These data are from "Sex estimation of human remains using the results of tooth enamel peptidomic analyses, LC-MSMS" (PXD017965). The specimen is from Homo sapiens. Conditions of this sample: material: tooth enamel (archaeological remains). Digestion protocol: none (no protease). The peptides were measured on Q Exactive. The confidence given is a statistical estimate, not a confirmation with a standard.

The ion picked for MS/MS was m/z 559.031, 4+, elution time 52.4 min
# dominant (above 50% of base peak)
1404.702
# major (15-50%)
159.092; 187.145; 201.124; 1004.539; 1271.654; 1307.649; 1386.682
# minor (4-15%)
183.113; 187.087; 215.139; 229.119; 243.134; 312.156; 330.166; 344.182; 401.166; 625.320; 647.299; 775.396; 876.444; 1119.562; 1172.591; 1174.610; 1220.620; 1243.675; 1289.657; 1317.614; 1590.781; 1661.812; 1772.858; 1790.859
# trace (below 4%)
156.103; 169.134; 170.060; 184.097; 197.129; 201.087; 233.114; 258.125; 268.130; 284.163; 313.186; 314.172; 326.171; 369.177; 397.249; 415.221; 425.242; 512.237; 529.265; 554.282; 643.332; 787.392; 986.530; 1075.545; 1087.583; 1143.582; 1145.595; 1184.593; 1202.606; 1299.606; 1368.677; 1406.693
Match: DLTLEAWPSTDKTKREEVD
Conf.: 99%
Chemical formula: C96H153N25O36 | Calculated monoisotopic mass: 2232.0910 Da | Explained intensity: 81% | Bond coverage: 14 of 18 | Source protein: Amelogenin, X isoform (AMELX, Q99217) | Residues: 173-191 | Species: Homo sapiens | Precursor neutral mass: 2232.095 Da
Fragment assignments: y(12)+ at 1404.702, a(2)+ at 201.124, imm. W at 159.092, y(11)+ at 1307.649, int(LT-CO) at 187.145, y(12)-H2O+ at 1386.682, y(8)+ at 1004.539, y(15)+ at 1790.859, y(7)+ at 876.444, int(LT) at 215.139, y(10)+ at 1220.620, b(2)+ at 229.119, y(13)+ at 1590.781, y(9)+ at 1119.562, y(14)+ at 1661.812, b(3)-H2O+ at 312.156, b(6)-H2O+ at 625.320, int(LE) at 243.134, int(PSTD) at 401.166, y(6)+ at 775.396, y(15)-H2O+ at 1772.858, y(5)+ at 647.299, int(TLE) at 344.182, b(3)+ at 330.166, int(LEA) at 314.172, int(LT-H2O) at 197.129, int(AW) at 258.125, int(TLEA) at 415.221, y(10)-H2O+ at 1202.606, y(8)-H2O+ at 986.530, b(4)-H2O+ at 425.242, int(PSTDK) at 529.265, b(5)-H2O+ at 554.282, int(TLE-H2O) at 326.171, int(EA) at 201.087, y(2)+ at 233.114, b(6)+ at 643.332